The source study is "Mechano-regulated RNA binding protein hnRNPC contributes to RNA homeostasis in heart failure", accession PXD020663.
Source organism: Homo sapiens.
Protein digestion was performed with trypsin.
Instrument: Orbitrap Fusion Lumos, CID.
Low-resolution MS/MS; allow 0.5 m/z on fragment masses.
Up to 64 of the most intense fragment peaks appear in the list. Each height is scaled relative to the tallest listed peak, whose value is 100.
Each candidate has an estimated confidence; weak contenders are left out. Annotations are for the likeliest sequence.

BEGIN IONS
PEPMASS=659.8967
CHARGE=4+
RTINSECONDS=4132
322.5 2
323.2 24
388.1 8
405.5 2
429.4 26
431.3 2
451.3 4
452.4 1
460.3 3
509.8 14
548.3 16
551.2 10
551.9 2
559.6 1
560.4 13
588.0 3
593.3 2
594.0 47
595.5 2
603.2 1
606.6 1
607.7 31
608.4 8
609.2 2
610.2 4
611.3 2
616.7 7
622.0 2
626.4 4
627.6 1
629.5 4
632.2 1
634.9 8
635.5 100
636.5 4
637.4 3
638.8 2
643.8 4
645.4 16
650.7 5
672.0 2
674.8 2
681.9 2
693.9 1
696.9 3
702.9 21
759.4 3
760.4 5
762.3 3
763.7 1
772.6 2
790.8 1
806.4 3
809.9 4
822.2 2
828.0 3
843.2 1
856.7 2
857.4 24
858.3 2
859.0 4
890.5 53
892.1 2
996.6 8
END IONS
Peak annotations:
y1: 451.3
y2: 548.3
y3: 645.4
y3^2: 323.2
y4: 760.4
y5: 857.4
y5^2: 429.4
y7^2: 702.9
y8^2: 759.4
y9^2: 809.9
b5: 806.4
b7^2: 509.8
b8^2: 560.4
b11^2: 890.5
b13^2: 996.6
b8-H2O^2: 551.2
b9-H2O^2: 607.7
y1 isotope: 452.4
y5 isotope: 858.3
Possible identities: {"(tmtpro)-TASIEIVTLDK(tmtpro)PDPPK(tmtpro)": "99%"}
Calculated mass: 2635.5618 Da
Mass error: -1.6 ppm
Explained intensity: 50%
Bonds covered: 9 of 15
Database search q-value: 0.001
Protein match: Titin (TTN, Q8WZ42)
Residues whose order the peaks leave open: T1-E5, I6-V7, D10-K11